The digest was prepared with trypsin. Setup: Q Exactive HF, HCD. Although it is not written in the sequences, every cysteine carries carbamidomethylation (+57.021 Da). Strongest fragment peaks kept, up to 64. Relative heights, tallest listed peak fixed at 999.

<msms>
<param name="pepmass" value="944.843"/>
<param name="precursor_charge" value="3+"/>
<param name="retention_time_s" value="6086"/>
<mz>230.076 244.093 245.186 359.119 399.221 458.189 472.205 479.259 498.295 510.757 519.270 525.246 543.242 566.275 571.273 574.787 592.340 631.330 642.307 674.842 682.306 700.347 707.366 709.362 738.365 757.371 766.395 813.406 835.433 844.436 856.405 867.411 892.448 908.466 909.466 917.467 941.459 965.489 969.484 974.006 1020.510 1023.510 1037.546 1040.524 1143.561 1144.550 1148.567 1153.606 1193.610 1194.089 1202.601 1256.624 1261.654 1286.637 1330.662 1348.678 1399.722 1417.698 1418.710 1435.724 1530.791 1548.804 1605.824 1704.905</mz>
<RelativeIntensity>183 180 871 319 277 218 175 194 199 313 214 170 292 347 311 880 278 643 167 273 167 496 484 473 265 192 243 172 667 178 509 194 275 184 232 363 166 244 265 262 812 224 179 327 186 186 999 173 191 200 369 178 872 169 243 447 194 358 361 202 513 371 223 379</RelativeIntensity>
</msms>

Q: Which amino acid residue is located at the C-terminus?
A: Leucine or isoleucine (L/I).

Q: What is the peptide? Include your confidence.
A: {"IVHELDQGQQLSSIGVELVDNELAIL": "99%"}

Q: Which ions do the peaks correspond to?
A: 230.076 -> int(DN), 244.093 -> int(DQ), 245.186 -> y2+, 359.119 -> int(DNE), 399.221 -> int(IGVE), 458.189 -> int(VDNE), 472.205 -> int(DNEL), 479.259 -> b4+, 510.757 -> b9++, 566.275 -> b10-NH3++, 574.787 -> b10++, 592.340 -> b5+, 631.330 -> b11++, 674.842 -> b12++, 707.366 -> b6+, 709.362 -> b13-H2O++, 766.395 -> b14-NH3++, 835.433 -> b7+, 844.436 -> b16-NH3++, 892.448 -> b8+, 908.466 -> b17-H2O++, 917.467 -> b17++, 965.489 -> b18-NH3++, 974.006 -> b18++, 1020.510 -> b9+, 1148.567 -> b10+, 1193.610 -> b22-H2O++, 1194.089 -> b22-NH3++, 1202.601 -> b22++, 1261.654 -> b11+, 1330.662 -> b12-H2O+, 1348.678 -> b12+, 1417.698 -> b13-H2O+, 1418.710 -> b13-NH3+, 1435.724 -> b13+, 1530.791 -> b14-H2O+, 1548.804 -> b14+, 1605.824 -> b15+, 1704.905 -> b16+

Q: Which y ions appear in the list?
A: y2.

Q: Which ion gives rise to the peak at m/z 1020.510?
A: The ion at m/z 1020.510 is b9+, corresponding to the first 9 residues (IVHELDQGQ), charge 1+.